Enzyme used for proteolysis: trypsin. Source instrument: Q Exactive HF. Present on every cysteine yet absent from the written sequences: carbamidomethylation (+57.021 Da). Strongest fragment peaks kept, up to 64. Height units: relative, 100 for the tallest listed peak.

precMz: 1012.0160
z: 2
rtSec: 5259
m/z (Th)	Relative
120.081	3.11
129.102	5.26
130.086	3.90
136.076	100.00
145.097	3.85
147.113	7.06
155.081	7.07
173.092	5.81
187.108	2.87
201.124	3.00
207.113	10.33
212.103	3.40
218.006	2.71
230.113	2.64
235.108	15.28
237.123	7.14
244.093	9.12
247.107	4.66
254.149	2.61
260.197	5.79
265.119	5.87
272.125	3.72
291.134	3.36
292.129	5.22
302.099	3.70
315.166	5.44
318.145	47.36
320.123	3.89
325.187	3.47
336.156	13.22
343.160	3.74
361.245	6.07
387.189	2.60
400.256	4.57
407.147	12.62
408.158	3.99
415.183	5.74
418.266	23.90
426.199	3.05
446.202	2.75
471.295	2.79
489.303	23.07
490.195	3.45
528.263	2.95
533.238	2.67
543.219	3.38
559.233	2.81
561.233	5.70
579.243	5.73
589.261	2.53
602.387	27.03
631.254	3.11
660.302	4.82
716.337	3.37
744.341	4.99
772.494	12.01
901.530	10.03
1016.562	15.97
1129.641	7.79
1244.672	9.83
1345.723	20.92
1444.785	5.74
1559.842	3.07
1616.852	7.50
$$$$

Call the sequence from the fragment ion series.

Precursor neutral mass is 2022.017 Da (m/z 1012.0160, charge state 2+).

For the y series, read from the C-terminus and start from water plus a proton (19.018):
y1 147.113: +128.095 = K
y2 260.197: +113.084 = L/I
y3 361.245: +101.048 = T
y4 418.266: +57.021 = G
y5 489.303: +71.037 = A
y6 602.387: +113.084 = L/I
y8 772.494: +170.107 = possibly A + V, or G + L/I (order not shown)
y9 901.530: +129.036 = E
y10 1016.562: +115.032 = D
y11 1129.641: +113.079 = L/I
y12 1244.672: +115.031 = D
y13 1345.723: +101.051 = T
y14 1444.785: +99.062 = V
MH+ - last y ion: 578.24 = a gap, left open

b ladder, read from the N-terminal end, beginning with a proton (1.007):
b2 173.092: +172.085 = possibly A + T (order not shown)
b3 336.156: +163.064 = Y
b? 579.243: +243.087 = possibly D + Q, or E + N, or G + W (order not shown)

Partial sequence: (172.085 Da)Y(243.087 Da)VTDLDE(170.107 Da)LAGTLK. L = Leu or Ile.

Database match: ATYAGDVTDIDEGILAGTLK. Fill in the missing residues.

172.085 = AT (calculated 172.085)
243.087 = AGD (calculated 243.086)
170.107 = GI (calculated 170.106)
The whole peptide comes to 2022.016 Da, against 2022.017 measured.

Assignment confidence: 0.99
Peak labels: 136.076 (immonium Y); 318.145 (b3-18); 602.387 (y6); 418.266 (y4); 489.303 (y5); 1345.723 (y13); 1016.562 (y10); 235.108 (internal YA); 336.156 (b3); 772.494 (y8); 207.113 (internal YA-28); 901.530 (y9); 1244.672 (y12); 244.093 (internal AGD); 1129.641 (y11); 237.123 (internal TY-28); 155.081 (b2-18); 147.113 (y1); 361.245 (y3); 265.119 (internal TY); 173.092 (b2); 260.197 (y2); 1444.785 (y14); 415.183 (internal IDEG); 579.243 (b6); 561.233 (b6-18); 129.102 (y1-18); 292.129 (internal YAG); 660.302 (b7-18); 247.107 (internal TY-18); 400.256 (y4-18); 130.086 (y1-17); 145.097 (a2); 343.160 (internal AGDV); 272.125 (internal GDV); 302.099 (internal DEG); 212.103 (internal AGT-18); 201.124 (internal VT); 471.295 (y5-18); 446.202 (b5-18); 230.113 (internal AGT)